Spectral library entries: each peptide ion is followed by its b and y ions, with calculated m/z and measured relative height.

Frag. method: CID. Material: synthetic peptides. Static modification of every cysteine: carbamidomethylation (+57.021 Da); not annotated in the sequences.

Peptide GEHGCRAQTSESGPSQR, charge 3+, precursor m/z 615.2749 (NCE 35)
244.13  68 y4^2
303.18  23 y2
324.13  182 b3
349.15  68 b6^2
381.15  91 b4
384.66  68 b7^2
390.21  23 y3
424.20  45 y8^2
448.69  295 b8^2
487.26  182 y4
499.22  182 b9^2
538.75  45 y10^2
541.18  114 b5
542.73  136 b10^2
544.28  272 y5
574.27  23 y11^2
607.25  341 b11^2
631.32  613 y6
650.77  136 b12^2
652.32  91 y12^2
679.28  159 b13^2
732.34  136 y13^2
760.36  999 y7
768.32  23 b7
771.32  45 b15^2
829.38  204 y15^2
835.35  182 b16^2
847.39  227 y8
948.44  159 y9
1076.50  23 y10

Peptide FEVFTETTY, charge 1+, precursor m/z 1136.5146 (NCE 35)
376.19  51 b3
523.26  34 b4
614.27  85 y5
624.30  135 b5
753.35  406 b6
761.34  119 y6
854.39  322 b7
860.40  119 y7
955.44  999 b8

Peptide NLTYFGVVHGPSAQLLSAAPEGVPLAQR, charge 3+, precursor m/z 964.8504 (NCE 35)
303.18  20 y2
374.21  30 y3
483.77  250 y9^2
519.29  60 y10^2
554.81  30 y11^2
584.35  899 y5
593.31  10 b11^2
598.33  20 y12^2
636.82  30 b12^2
639.31  20 b5
654.87  20 y13^2
683.42  90 y6
696.34  10 b6
736.37  60 b14^2
740.44  729 y7
775.44  50 y15^2
792.91  130 b15^2
795.40  40 b7
810.96  30 y16^2
849.45  310 b16^2
854.47  50 y17^2
869.48  90 y8
892.97  120 b17^2
894.47  50 b8
903.00  20 y18^2
928.49  420 b18^2
931.51  70 y19^2
1000.04  20 y20^2
1012.53  30 b20^2
1031.53  30 b9
1037.57  679 y10
1049.57  30 y21^2
1077.05  100 b21^2
1088.55  10 b10
1099.11  10 y22^2
1105.57  90 b22^2
1108.61  150 y11
1127.62  30 y23^2
1155.10  999 b23^2
1195.64  210 y12
1201.15  20 y24^2
1203.63  20 b24^2
1260.17  110 b25^2
1282.68  30 y25^2
1295.69  70 b26^2
1308.73  50 y13
1333.21  30 y26^2
1343.67  50 b13
1359.72  50 b27^2
1421.81  20 y14
1471.73  60 b14
1584.82  40 b15
1697.90  20 b16
1855.97  40 b18
1927.01  100 b19

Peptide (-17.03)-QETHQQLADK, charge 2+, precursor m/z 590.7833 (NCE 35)
241.08  20 b2
262.14  440 y2
287.66  10 y5^2
333.18  529 y3
342.13  80 b3
351.69  30 y6^2
368.16  50 b6^2
420.22  879 y7^2
424.70  60 b7^2
446.26  569 y4
460.22  40 b8^2
470.75  619 y8^2
479.19  659 b4
517.73  150 b9^2
535.27  40 y9^2
574.32  519 y5
607.25  649 b5
702.38  999 y6
735.31  879 b6
839.44  150 y7
848.39  829 b7
919.43  719 b8
940.48  30 y8
1034.45  949 b9

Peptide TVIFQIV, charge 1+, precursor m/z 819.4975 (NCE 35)
314.21  31 b3
359.23  103 y3
461.28  82 b4
506.30  113 y4
589.33  206 b5
619.38  103 y5
702.42  999 b6

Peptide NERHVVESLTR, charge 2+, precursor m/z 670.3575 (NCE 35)
244.09  31 b2
276.17  16 y2
368.20  31 b6^2
389.25  31 y3
400.19  187 b3
432.72  31 b7^2
470.76  62 y8^2
476.28  734 y4
532.78  31 b9^2
537.25  31 b4
548.81  999 y9^2
583.30  62 b10^2
605.33  140 y5
613.34  94 y10^2
636.32  125 b5
704.39  219 y6
735.39  109 b6
803.46  156 y7
864.43  546 b7
940.52  593 y8
951.46  31 b8
1064.55  78 b9
1165.60  94 b10

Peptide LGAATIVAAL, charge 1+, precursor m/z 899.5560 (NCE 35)
414.23  31 b5
486.33  16 y5
527.32  140 b6
587.38  16 y6
626.39  265 b7
658.41  31 y7
697.42  468 b8
729.45  47 y8
768.46  999 b9
786.47  78 y9

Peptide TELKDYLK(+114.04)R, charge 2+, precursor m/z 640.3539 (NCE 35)
231.10  140 b2
294.16  20 b5^2
344.18  60 b3
417.26  130 y2
468.77  270 y6^2
472.28  40 b4
525.31  999 y7^2
530.34  140 y3
553.30  30 b8^2
587.30  180 b5
589.83  60 y8^2
693.40  360 y4
750.37  50 b6
808.43  829 y5
863.45  50 b7
936.53  230 y6
1049.61  120 y7
1105.59  70 b8